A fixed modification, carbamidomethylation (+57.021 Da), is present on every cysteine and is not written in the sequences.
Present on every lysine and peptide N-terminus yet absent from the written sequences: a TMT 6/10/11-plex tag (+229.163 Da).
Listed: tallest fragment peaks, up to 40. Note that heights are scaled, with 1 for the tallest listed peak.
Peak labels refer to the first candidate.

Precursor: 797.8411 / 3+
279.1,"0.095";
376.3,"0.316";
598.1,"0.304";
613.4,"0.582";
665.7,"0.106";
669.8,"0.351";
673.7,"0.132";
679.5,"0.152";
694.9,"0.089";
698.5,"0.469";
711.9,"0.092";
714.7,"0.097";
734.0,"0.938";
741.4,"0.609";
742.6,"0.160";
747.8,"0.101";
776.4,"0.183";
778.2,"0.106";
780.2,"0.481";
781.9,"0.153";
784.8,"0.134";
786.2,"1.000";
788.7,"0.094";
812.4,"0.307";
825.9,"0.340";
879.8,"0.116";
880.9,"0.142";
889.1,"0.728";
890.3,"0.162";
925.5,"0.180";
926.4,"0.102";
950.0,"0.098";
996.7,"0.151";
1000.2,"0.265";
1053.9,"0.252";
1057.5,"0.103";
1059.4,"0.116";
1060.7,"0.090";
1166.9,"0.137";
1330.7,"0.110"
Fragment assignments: 613.4: b7^2+ | 669.8: b8^2+ | 698.5: b9^2+ | 734.0: b10^2+ | 741.4: y7 | 742.6: y7 13C | 812.4: y8 | 825.9: b12^2+ | 925.5: y9 | 926.4: y9 13C | 996.7: y10 | 1053.9: y11 | 1166.9: y12
Leading candidate: LKLPLSDLGALAPLSGVLR (fairly confident)
Precursor error: -0.7 ppm
Explained intensity: 45%
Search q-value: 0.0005
Order taken from the database: L1-D7, P13-R19

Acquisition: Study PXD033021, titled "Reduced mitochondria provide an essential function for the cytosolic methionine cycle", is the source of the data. Source species: Paratrimastix pyriformis. Conditions of this sample: material: cells; tmt channels: differential centrifugation subcellular fractions (LOPIT). The protease here was trypsin. The spectra come from Orbitrap Fusion, and fragmentation was by CID. Low-resolution MS/MS; allow 0.5 m/z on fragment masses.